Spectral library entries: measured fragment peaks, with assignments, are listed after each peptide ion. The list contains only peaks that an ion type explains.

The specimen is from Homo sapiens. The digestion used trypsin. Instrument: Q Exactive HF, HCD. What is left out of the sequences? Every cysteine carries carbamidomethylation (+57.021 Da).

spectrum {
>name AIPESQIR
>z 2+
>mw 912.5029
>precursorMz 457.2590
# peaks
70.066(1000) (imm P)
84.045(42) (imm E-H2O)
86.097(447) (imm L/I)
101.072(54) (imm Q)
102.055(43) (imm E)
157.134(416) (a2)
158.092(29) (y1-NH3)
175.119(157) (y1)
183.149(46) (int. IP-CO)
185.128(69) (b2)
199.108(231) (int. PE-CO)
211.144(27) (int. IP)
227.103(155) (int. PE)
356.194(37) (y6-H2O²⁺)
365.198(377) (y6²⁺)
393.213(47) (b4-H2O)
503.294(343) (y4)
614.321(27) (y5-H2O)
632.336(251) (y5)
729.390(189) (y6)
}
Probability correct: 98%

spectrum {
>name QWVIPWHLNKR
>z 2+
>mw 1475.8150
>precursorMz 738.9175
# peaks
110.072(389) (imm H)
159.092(397) (imm W)
175.119(159) (y1)
223.156(69) (int. HL-CO)
251.150(72) (int. HL)
287.150(227) (a2)
297.133(197) (b2-H2O)
315.144(241) (b2)
396.202(183) (b3-H2O)
397.185(151) (b3-NH3)
414.214(273) (b3)
475.771(150) (y7²⁺)
532.310(73) (y8²⁺)
667.402(108) (y5)
853.479(61) (y6)
933.506(76) (y7-NH3)
950.532(1000) (y7)
1063.623(160) (y8)
1162.694(177) (y9)
}
Probability correct: 99%

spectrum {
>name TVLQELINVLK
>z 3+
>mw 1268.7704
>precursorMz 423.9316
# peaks
101.072(198) (imm Q)
102.055(322) (imm E)
129.102(281) (y1-H2O)
130.086(72) (y1-NH3)
147.113(395) (y1)
173.128(1000) (a2)
186.124(391) (int. NV-CO)
201.123(742) (b2)
214.119(320) (int. NV)
228.134(607) (int. IN)
242.150(420) (int. LQ)
258.108(205) (int. QE)
260.197(530) (y2)
314.207(120) (b3)
327.202(421) (int. INV)
353.180(74) (int. LQE-H2O)
359.264(211) (y3)
371.191(345) (int. LQE)
442.267(89) (b4)
456.283(109) (y4-NH3)
473.309(625) (y4)
553.297(92) (b5-H2O)
571.306(212) (b5)
586.390(530) (y5)
699.473(96) (y6)
828.522(83) (y7)
}
Probability correct: 99%

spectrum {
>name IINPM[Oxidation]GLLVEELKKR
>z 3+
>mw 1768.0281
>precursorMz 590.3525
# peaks
175.120(686) (y1)
199.180(1000) (a2)
227.175(210) (b2)
476.946(205) (y12³⁺)
544.390(144) (y4)
592.868(137) (y10²⁺)
682.916(550) (y12-CH4SO²⁺)
683.418(560) (y12-CH4SO²⁺ M+1)
714.919(520) (y12²⁺)
802.481(357) (y6)
901.543(522) (y7)
1014.634(233) (y8)
1184.741(456) (y10)
}
Probability correct: 99%